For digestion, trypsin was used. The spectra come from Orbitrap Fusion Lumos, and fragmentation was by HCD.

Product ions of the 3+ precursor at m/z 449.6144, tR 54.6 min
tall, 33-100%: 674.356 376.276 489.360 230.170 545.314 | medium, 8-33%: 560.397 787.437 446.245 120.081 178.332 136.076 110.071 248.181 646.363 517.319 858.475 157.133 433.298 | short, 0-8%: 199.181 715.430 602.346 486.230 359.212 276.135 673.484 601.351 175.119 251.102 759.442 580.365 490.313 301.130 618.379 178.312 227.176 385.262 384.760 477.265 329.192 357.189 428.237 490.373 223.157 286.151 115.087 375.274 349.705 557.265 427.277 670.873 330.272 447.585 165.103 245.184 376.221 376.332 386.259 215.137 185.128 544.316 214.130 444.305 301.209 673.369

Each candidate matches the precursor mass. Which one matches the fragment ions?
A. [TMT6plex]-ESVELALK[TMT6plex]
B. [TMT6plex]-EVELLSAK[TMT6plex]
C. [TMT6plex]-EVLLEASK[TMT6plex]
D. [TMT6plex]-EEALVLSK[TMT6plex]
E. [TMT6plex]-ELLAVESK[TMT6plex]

[TMT6plex]-ESVELALK[TMT6plex], option A. Matches (b and y ions) = 11 for A, 2 for B, 2 for C, 2 for D and 2 for E.

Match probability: 0.99
Peak labels: 157.133 -> int LA-CO, 185.128 -> int LA, 230.170 -> cleaved tag, 245.184 -> y2^2, 359.212 -> b1, 376.276 -> y1, 428.237 -> b2-H2O, 446.245 -> b2, 489.360 -> y2, 517.319 -> a3, 545.314 -> b3, 560.397 -> y3, 646.363 -> a4, 673.484 -> y4, 674.356 -> b4, 759.442 -> a5, 787.437 -> b5, 858.475 -> b6